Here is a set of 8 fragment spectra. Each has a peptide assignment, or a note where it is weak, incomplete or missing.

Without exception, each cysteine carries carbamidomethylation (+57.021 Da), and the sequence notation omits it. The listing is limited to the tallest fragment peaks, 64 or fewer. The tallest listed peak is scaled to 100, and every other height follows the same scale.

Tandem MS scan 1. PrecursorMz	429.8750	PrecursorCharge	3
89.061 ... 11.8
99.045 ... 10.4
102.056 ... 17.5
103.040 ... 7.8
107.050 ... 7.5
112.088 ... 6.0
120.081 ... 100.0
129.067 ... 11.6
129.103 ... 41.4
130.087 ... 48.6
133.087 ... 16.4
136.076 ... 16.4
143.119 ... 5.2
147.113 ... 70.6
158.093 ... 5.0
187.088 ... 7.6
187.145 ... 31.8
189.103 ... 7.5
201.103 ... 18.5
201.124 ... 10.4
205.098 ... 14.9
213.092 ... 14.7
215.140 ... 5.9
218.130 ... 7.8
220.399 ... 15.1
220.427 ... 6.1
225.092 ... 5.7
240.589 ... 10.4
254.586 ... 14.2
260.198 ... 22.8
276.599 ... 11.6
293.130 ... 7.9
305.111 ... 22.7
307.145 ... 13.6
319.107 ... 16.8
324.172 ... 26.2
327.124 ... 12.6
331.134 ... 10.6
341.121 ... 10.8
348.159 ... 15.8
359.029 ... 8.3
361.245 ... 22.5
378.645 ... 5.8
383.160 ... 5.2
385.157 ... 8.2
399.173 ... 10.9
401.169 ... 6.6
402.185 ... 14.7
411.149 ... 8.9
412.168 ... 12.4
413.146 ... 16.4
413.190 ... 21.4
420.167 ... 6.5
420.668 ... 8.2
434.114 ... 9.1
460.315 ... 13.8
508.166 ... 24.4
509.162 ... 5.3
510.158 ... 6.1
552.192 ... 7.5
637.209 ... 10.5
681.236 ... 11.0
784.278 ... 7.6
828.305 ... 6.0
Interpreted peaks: 147.113 y1 +K | 260.198 y2 +I | 361.245 y3 +T | 460.315 y4 +V | 552.192 b5 | 681.236 b6 +E | 828.305 b7 +F | 129.103 y1-H2O | 130.087 y1-NH3 | 102.056 immonium E | 120.081 immonium F
Likeliest peptide: TNAENEFVTIK, carrying a sodium ion in place of a proton (+21.982 Da) at an undetermined site
Conf.: very likely
Neutral mass: 1286.603 Da

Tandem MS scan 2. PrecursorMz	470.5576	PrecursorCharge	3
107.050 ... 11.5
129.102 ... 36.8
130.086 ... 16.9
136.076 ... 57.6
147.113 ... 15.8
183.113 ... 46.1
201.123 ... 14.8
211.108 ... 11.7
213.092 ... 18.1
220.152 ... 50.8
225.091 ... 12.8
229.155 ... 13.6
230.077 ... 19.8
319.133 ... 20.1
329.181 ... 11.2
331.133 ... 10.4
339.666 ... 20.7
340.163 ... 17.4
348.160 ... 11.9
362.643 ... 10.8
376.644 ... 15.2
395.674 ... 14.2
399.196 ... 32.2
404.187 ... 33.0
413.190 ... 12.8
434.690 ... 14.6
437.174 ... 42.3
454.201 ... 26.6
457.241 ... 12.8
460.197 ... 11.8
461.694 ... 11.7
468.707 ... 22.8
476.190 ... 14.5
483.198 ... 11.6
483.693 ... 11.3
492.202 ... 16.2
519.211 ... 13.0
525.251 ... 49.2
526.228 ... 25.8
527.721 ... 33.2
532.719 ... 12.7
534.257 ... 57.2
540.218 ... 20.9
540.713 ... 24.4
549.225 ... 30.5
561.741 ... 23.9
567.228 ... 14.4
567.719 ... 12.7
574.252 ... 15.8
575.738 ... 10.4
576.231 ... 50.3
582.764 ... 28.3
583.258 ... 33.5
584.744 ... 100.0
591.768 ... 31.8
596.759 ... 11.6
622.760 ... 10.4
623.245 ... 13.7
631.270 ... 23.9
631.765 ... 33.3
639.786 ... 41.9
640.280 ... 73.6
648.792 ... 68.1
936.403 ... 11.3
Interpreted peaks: 147.113 y1 +K | 534.257 y9²⁺ | 591.768 y10²⁺ +D | 648.792 y11²⁺ +N | 623.245 b5 | 936.403 b8 +EAL | 129.102 y1-H2O | 130.086 y1-NH3 | 201.123 y2-NH3 | 329.181 y3-NH3 | 457.241 y4-NH3 | 468.707 y8-H2O²⁺ | 525.251 y9-H2O²⁺ | 582.764 y10-H2O²⁺ | 583.258 y10-NH3²⁺ | 639.786 y11-H2O²⁺ | 640.280 y11-NH3²⁺ | 211.108 b2-NH3
Likeliest peptide: LNDLEEALQQAK and a calcium ion in place of two protons (+37.947 Da), position not fixed by the fragments
Conf.: very likely
Neutral mass: 1408.651 Da

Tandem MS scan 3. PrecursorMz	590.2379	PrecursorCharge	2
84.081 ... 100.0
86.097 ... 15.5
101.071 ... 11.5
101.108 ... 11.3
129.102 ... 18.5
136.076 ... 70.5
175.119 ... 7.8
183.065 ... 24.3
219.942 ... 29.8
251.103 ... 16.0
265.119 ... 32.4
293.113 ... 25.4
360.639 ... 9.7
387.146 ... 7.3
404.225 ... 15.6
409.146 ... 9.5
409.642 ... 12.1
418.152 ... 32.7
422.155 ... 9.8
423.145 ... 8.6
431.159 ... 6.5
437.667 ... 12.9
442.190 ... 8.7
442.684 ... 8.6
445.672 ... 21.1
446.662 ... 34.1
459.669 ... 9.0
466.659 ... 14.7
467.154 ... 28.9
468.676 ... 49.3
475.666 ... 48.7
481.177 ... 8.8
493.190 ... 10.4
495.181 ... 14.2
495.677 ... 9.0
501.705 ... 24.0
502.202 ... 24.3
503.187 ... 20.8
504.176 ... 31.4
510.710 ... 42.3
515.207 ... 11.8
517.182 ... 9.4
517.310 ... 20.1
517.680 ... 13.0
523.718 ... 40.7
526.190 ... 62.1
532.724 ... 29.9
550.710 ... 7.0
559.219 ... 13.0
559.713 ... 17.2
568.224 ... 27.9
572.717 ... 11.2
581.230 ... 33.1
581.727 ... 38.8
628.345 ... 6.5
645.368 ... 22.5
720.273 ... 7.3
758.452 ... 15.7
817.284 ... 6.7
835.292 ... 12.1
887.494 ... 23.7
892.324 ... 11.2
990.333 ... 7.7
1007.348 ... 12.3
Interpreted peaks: 129.102 y1-H2O | 581.230 prec-H2O²⁺ | 581.727 prec-NH3²⁺ | 84.081 immonium K-NH3 | 86.097 immonium L/I | 101.071 immonium Q | 101.108 immonium K | 136.076 immonium Y
Likeliest peptide: DYQELMNTK with a calcium ion in place of two protons (+37.947 Da) (unlocalised)
Conf.: toss-up
Neutral mass: 1178.461 Da

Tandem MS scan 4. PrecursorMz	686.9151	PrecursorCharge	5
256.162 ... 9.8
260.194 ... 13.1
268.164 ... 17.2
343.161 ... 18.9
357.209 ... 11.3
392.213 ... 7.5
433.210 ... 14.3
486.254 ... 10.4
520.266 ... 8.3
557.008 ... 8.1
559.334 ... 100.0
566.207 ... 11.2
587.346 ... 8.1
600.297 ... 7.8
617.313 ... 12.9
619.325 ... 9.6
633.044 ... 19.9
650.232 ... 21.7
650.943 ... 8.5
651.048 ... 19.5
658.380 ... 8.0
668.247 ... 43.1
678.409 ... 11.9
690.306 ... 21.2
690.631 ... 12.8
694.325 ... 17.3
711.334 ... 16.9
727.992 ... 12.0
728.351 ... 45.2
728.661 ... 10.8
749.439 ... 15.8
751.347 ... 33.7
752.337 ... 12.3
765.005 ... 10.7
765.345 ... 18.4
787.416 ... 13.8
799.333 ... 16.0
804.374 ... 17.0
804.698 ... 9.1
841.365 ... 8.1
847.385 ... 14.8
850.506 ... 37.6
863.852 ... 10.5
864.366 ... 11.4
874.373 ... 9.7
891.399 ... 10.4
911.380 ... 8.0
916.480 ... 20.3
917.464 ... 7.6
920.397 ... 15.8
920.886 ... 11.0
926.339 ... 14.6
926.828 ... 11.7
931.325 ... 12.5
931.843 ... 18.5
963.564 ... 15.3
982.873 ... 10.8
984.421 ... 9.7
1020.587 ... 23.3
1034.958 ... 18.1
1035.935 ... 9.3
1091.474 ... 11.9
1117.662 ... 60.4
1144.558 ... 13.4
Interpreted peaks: 392.213 y4 | 520.266 y5 +Q | 619.325 y6 +V | 799.333 y15²⁺ | 863.852 y16²⁺ +E | 920.397 y17²⁺ +I | 984.421 y18²⁺ +Q | 1034.958 y19²⁺ +T | 690.306 y19³⁺ | 1091.474 y20²⁺ +I | 727.992 y20³⁺ | 804.374 y22³⁺ +TQ | 847.385 y23³⁺ +E | 357.209 b3 +KDI | 486.254 b4 +E | 600.297 b5 +N | 728.351 b6 +Q | 891.399 b7 +Y | 917.464 b15²⁺ | 911.380 y17-H2O²⁺ | 711.334 b6-NH3 | 874.373 b7-NH3
Likeliest peptide: KDIENQYETQITQIEHEVSSSGQEVQSSAK plus a calcium ion in place of two protons (+37.947 Da), site not determined
Conf.: toss-up
Neutral mass: 3429.539 Da

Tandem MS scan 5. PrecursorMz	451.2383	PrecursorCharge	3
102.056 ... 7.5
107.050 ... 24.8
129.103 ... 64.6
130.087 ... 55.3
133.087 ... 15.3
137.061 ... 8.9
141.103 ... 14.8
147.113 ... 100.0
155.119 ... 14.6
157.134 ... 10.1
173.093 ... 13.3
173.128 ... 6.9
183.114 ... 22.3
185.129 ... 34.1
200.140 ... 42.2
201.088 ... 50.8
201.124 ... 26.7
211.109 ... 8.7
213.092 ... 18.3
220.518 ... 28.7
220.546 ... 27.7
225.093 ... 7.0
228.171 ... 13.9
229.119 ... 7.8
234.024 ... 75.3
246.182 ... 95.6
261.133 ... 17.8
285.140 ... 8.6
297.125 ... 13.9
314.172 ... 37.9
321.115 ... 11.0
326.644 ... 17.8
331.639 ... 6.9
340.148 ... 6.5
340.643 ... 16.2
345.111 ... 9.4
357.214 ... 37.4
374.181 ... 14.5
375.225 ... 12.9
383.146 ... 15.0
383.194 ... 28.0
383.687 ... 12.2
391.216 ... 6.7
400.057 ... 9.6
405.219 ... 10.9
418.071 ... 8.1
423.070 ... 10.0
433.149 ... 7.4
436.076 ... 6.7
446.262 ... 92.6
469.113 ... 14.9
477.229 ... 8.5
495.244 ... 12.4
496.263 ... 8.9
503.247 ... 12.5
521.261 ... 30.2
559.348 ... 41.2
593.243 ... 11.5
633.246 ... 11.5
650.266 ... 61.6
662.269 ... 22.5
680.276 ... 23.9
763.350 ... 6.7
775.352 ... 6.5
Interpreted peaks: 147.113 y1 +K | 246.182 y2 +V | 375.225 y3 +E | 446.262 y4 +A | 559.348 y5 +I | 129.103 y1-H2O | 130.087 y1-NH3 | 228.171 y2-H2O | 357.214 y3-H2O | 211.109 b2-NH3 | 200.140 a2 | 314.172 internal IAE | 102.056 immonium E
Likeliest peptide: NLDLDSIIAEVK with a sodium ion in place of a proton (+21.982 Da) (unlocalised)
Conf.: very likely
Neutral mass: 1350.693 Da

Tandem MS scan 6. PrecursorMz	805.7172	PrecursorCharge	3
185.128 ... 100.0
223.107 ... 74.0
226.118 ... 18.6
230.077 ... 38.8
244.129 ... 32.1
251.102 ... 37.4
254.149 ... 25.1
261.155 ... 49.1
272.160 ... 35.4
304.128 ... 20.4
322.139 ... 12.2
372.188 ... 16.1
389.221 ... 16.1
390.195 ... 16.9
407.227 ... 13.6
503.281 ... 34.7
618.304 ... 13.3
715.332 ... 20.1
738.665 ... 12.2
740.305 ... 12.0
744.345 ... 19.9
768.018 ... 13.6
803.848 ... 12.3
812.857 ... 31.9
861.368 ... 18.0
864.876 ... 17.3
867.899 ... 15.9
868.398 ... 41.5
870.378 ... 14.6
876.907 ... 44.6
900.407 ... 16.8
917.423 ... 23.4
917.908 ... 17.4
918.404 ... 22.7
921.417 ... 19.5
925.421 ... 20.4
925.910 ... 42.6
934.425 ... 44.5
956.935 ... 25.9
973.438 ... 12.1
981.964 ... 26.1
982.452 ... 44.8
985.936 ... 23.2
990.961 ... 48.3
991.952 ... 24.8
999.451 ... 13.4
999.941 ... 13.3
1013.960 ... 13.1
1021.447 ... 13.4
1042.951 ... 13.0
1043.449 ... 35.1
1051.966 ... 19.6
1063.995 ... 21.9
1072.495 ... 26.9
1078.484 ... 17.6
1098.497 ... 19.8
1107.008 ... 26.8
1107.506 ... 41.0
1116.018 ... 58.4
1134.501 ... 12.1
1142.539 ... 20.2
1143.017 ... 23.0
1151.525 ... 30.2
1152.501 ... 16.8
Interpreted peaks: 261.155 y2 +NK | 390.195 y3 +E | 503.281 y4 +L | 618.304 y5 +D | 917.423 y8 +ANN | 812.857 y14²⁺ | 876.907 y15²⁺ +K | 934.425 y16²⁺ +D | 990.961 y17²⁺ +L | 1072.495 y18²⁺ +Y | 1116.018 y19²⁺ +S | 744.345 y19³⁺ | 1151.525 y20²⁺ +A | 768.018 y20³⁺ | 185.128 b2 +LA | 272.160 b3 +S | 956.935 b17²⁺ | 244.129 y2-NH3 | 372.188 y3-H2O | 715.332 y6-NH3 | 900.407 y8-NH3 | 803.848 y14-H2O²⁺ | 867.899 y15-H2O²⁺ | 868.398 y15-NH3²⁺ | 925.421 y16-H2O²⁺ | 925.910 y16-NH3²⁺ | 981.964 y17-H2O²⁺ | 982.452 y17-NH3²⁺ | 1107.008 y19-H2O²⁺ | 1107.506 y19-NH3²⁺ | 1143.017 y20-NH3²⁺ | 254.149 b3-H2O | 223.107 internal SY-CO | 230.077 internal ND | 251.102 internal SY | 304.128 internal ASY-H2O | 322.139 internal ASY
Likeliest peptide: LASYLDKVQALEEANNDLENK and a calcium ion in place of two protons (+37.947 Da), position not fixed by the fragments
Conf.: very likely
Neutral mass: 2414.130 Da

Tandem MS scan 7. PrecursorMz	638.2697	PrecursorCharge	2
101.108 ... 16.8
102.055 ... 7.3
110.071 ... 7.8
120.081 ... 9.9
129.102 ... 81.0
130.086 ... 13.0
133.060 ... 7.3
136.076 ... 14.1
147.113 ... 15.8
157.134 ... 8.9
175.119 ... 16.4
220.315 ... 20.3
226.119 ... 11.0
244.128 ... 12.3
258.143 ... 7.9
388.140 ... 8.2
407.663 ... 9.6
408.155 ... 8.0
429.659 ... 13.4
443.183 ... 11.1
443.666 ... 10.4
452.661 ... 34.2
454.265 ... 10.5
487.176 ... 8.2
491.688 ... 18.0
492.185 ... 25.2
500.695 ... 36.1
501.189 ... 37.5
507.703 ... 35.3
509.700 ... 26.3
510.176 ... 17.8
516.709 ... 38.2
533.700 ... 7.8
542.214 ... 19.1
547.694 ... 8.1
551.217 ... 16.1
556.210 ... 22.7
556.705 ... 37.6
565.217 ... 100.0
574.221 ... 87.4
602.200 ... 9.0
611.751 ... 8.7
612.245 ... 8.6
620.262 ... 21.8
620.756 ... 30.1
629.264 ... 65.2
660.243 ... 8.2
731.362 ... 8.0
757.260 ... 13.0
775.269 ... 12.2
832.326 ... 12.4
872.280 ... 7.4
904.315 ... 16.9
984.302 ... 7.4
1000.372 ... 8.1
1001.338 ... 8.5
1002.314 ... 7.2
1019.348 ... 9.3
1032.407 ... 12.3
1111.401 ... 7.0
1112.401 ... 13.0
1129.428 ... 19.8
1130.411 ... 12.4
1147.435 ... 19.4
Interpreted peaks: 147.113 y1 +K | 1032.407 y8 | 516.709 y8²⁺ | 1147.435 y9 +D | 574.221 y9²⁺ | 244.128 b2 +KD | 500.695 b8²⁺ | 1129.428 b9 +E | 565.217 b9²⁺ | 129.102 y1-H2O | 130.086 y1-NH3 | 258.143 y2-H2O | 507.703 y8-H2O²⁺ | 1130.411 y9-NH3 | 226.119 b2-H2O | 491.688 b8-H2O²⁺ | 492.185 b8-NH3²⁺ | 1112.401 b9-NH3 | 556.210 b9-H2O²⁺ | 556.705 b9-NH3²⁺ | 101.108 a1 | 629.264 prec-H2O²⁺ | 102.055 immonium E | 120.081 immonium F
Likeliest peptide: KDAEAWFNEK and a calcium ion in place of two protons (+37.947 Da), position not fixed by the fragments
Conf.: very likely
Neutral mass: 1274.525 Da

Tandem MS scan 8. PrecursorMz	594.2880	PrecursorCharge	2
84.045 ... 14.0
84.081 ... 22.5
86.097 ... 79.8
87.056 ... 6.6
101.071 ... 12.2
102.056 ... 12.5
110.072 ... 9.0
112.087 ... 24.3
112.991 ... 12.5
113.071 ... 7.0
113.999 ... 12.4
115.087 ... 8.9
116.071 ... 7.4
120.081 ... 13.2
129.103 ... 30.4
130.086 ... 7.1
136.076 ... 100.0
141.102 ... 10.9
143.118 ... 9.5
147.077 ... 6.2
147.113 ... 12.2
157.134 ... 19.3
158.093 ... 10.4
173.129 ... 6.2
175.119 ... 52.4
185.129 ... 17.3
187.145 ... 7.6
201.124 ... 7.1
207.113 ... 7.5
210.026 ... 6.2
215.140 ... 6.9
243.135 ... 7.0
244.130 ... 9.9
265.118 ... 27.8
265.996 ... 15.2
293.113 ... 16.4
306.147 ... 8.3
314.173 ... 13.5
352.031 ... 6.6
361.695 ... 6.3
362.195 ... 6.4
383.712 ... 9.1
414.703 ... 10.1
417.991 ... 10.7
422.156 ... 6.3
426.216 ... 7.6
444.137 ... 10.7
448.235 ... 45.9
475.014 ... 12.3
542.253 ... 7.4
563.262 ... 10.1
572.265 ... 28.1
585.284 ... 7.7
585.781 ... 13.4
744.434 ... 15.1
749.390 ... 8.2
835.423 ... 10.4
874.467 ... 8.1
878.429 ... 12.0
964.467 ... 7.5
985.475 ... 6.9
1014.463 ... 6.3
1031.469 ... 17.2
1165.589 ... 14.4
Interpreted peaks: nothing assigned
Likeliest peptide: unknown
Neutral mass: 1186.561 Da

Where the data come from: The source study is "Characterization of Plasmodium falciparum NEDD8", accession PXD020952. The sample is from Plasmodium falciparum D10. Protease for the digest: trypsin. Fragmentation was carried out by HCD, with Q Exactive HF as the instrument.